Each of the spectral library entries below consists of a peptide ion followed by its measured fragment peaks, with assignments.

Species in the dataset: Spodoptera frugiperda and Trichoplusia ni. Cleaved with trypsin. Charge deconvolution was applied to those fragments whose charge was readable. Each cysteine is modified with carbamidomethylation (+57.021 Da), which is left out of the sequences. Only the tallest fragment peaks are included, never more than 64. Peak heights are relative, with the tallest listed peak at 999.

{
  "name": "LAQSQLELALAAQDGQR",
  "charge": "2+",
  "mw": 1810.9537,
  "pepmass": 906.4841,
  "m_z": [120.081, 143.118, 157.134, 158.092, 171.076, 171.113, 175.119, 185.129, 197.129, 198.088, 199.072, 200.103, 216.098, 242.150, 243.133, 269.125, 272.136, 287.135, 294.146, 300.156, 309.119, 311.171, 313.187, 326.145, 327.129, 329.182, 344.156, 356.219, 357.123, 360.199, 382.208, 400.219, 417.247, 423.187, 440.214, 458.225, 475.226, 504.191, 510.268, 511.253, 528.277, 553.299, 569.256, 586.263, 596.339, 603.284, 624.337, 642.351, 657.308, 674.321, 745.359, 753.381, 770.406, 841.432, 858.443, 889.407, 929.480, 1042.564, 1153.595, 1171.608, 1284.692, 1395.732, 1412.748, 1499.782],
  "ab": [84, 129, 128, 45, 39, 98, 333, 203, 42, 115, 63, 135, 239, 49, 74, 44, 57, 54, 50, 75, 74, 66, 213, 102, 133, 139, 98, 55, 176, 999, 87, 121, 48, 37, 141, 55, 149, 124, 43, 63, 102, 59, 41, 56, 41, 146, 88, 65, 49, 457, 617, 49, 55, 55, 591, 38, 738, 576, 94, 676, 527, 63, 128, 267],
  "label": ["", "", "a(2)", "y(1)-NH3", "", "", "y(1)", "b(2)", "", "internal QS-H2O", "", "internal AQ", "internal QS", "internal QL", "internal LE", "internal AQS-H2O", "", "internal AQS", "", "", "", "internal SQL-H2O", "b(3)", "internal QSQ-H2O", "", "internal SQL", "internal QSQ", "internal LEL", "", "y(3)", "b(4)-H2O", "b(4)", "", "", "", "internal SQLE", "y(4)", "", "b(5)-H2O", "b(5)-NH3", "b(5)", "", "", "y(5)-NH3", "", "y(5)", "b(6)-NH3", "", "", "y(6)", "y(7)", "b(7)-NH3", "b(7)", "", "y(8)", "", "y(9)", "y(10)", "y(11)-H2O", "y(11)", "y(12)", "y(13)-NH3", "y(13)", "y(14)"]
}
Match probability: 0.99

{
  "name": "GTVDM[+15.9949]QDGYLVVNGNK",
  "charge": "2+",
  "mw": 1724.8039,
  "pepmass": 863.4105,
  "m_z": [120.081, 129.102, 130.086, 131.082, 136.076, 147.113, 159.077, 175.119, 182.045, 199.071, 200.139, 201.124, 212.139, 216.098, 217.082, 228.134, 229.118, 234.109, 239.114, 240.097, 240.134, 257.124, 261.156, 263.069, 276.134, 318.177, 336.121, 337.115, 339.165, 341.218, 353.156, 354.141, 356.196, 364.150, 371.168, 375.203, 381.178, 391.127, 415.194, 422.205, 432.220, 438.248, 439.230, 449.207, 466.241, 467.225, 484.251, 514.265, 531.290, 552.279, 569.271, 614.298, 630.354, 631.331, 741.365, 743.444, 829.380, 846.409, 963.526, 1078.546, 1189.586, 1206.605, 1224.614, 1627.886],
  "ab": [137, 195, 50, 42, 67, 89, 77, 52, 84, 73, 97, 94, 59, 94, 75, 92, 91, 80, 128, 213, 94, 212, 81, 131, 154, 168, 52, 74, 46, 53, 147, 999, 51, 53, 190, 100, 56, 60, 99, 60, 355, 89, 352, 85, 209, 400, 144, 59, 362, 47, 71, 72, 129, 78, 98, 126, 56, 197, 146, 136, 99, 57, 105, 62],
  "label": ["", "y(1)-H2O", "y(1)-NH3", "a(2)", "imm Y", "y(1)", "b(2)", "", "", "", "", "", "", "", "", "", "", "", "", "", "b(3)-H2O", "", "y(2)", "", "", "y(3)", "internal DGY", "", "", "", "", "", "", "", "", "", "", "internal DM[+15.9949]Q", "y(4)-NH3", "", "y(4)", "", "", "internal DGYL", "", "", "", "y(5)-NH3", "y(5)", "", "", "", "y(6)", "", "", "y(7)", "", "", "y(9)", "y(10)", "y(11)-NH3", "y(11)", "", ""]
}
Match probability: 0.99

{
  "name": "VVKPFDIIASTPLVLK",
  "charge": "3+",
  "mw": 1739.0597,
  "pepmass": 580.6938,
  "m_z": [110.072, 115.087, 120.081, 129.102, 130.086, 136.076, 141.102, 147.113, 155.117, 157.133, 169.097, 171.076, 171.149, 173.129, 175.119, 183.113, 183.149, 185.128, 185.165, 187.071, 187.144, 197.128, 199.144, 199.180, 201.087, 201.124, 205.097, 211.144, 215.139, 227.176, 228.171, 233.164, 243.134, 251.103, 255.145, 260.197, 268.131, 272.172, 282.181, 284.161, 310.212, 312.154, 314.171, 320.123, 359.265, 360.154, 385.255, 445.247, 473.239, 478.223, 488.253, 514.297, 569.402, 583.320, 601.333, 686.385, 706.332, 728.396, 736.458, 757.482, 787.392, 799.473, 828.518, 1094.413],
  "ab": [366, 92, 920, 999, 318, 461, 426, 567, 95, 209, 444, 89, 291, 308, 477, 109, 154, 234, 109, 105, 125, 131, 151, 173, 94, 306, 117, 331, 242, 170, 103, 121, 118, 159, 206, 289, 184, 755, 169, 153, 449, 730, 122, 252, 170, 526, 323, 192, 307, 103, 135, 165, 572, 93, 893, 539, 107, 151, 93, 373, 437, 619, 635, 235],
  "label": ["", "", "imm F", "y(1)-H2O", "y(1)-NH3", "", "", "y(1)", "b(3)-H2O++", "", "", "", "a(2)", "", "", "", "", "", "", "", "", "", "b(2)", "", "", "", "", "", "", "", "", "", "", "", "", "y(2)", "", "", "", "", "b(3)-NH3", "", "", "", "y(3)", "internal PFD", "", "", "internal PFDI", "", "internal KPFD", "", "y(5)", "", "", "b(6)", "", "", "", "y(7)", "", "b(7)", "y(8)", ""]
}
Match probability: 0.99